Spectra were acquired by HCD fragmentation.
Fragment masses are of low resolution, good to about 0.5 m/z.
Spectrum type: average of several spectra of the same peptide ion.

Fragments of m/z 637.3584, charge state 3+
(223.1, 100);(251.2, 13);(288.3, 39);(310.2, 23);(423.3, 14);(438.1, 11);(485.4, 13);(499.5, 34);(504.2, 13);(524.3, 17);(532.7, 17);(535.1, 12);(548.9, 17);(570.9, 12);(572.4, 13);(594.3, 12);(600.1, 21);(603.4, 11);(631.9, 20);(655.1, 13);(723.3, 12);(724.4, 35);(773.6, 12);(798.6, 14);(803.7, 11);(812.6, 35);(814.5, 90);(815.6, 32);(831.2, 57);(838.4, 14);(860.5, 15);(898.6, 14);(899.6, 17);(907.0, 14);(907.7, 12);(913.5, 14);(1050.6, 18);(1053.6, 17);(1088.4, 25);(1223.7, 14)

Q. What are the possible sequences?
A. PGQTLLLHHVPNVLSER - 99%

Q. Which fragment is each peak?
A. b9++ (499.5), y4 (504.2), b10++ (548.9), y10++ (594.3), y5 (603.4), b7 (723.3), y7 (814.5), y7 isotope (815.6), b8 (860.5), y16++ (907.0), y8 (913.5), y9 (1050.6)

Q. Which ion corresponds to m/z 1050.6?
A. m/z 1050.6 corresponds to y9, i.e. the last 9 residues (HVPNVLSER), charge 1+.

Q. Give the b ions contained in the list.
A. b7, b8, b9 and b10.

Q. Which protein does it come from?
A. Cytosol aminopeptidase (pepA, P68767), residues 56 to 72.